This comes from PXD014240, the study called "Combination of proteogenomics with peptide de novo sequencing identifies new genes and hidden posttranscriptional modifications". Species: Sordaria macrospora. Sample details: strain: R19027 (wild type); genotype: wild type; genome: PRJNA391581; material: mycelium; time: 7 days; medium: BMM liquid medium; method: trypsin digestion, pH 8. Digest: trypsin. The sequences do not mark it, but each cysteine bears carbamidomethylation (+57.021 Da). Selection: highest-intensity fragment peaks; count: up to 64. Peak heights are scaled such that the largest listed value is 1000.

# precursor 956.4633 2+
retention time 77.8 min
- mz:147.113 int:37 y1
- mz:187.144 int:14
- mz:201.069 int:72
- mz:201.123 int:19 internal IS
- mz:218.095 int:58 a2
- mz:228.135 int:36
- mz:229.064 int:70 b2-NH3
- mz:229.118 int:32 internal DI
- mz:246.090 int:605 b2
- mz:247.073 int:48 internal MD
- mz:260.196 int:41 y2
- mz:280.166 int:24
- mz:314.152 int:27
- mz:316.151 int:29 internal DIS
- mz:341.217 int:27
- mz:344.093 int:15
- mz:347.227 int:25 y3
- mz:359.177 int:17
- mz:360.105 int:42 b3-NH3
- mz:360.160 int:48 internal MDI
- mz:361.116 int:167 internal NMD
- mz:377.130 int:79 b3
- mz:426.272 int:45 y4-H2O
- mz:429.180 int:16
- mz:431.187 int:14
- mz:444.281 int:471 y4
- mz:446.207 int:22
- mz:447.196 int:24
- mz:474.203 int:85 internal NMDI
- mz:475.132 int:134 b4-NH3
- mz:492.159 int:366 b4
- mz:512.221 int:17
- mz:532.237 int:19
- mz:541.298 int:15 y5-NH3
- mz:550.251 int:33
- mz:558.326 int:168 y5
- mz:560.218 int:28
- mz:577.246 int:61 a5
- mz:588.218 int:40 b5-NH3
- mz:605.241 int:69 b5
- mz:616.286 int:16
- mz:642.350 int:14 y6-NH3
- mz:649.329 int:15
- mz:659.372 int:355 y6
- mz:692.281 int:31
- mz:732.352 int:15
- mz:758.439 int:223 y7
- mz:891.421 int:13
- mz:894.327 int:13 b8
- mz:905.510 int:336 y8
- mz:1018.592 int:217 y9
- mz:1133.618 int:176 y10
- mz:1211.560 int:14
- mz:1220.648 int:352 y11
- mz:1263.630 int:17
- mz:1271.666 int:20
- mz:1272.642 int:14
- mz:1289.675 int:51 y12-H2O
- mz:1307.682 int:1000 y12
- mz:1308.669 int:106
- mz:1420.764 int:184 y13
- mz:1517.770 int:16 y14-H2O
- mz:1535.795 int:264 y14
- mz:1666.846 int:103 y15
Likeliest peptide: MNMDISSDLFVTNPSLK
Confidence: 0.99
Other candidates: none
Molecular formula: C82H134N20O28S2
Theoretical neutral mass: 1910.9118 Da
Observed mass: 1910.912 Da
Residues whose order the peaks leave open: M1-N2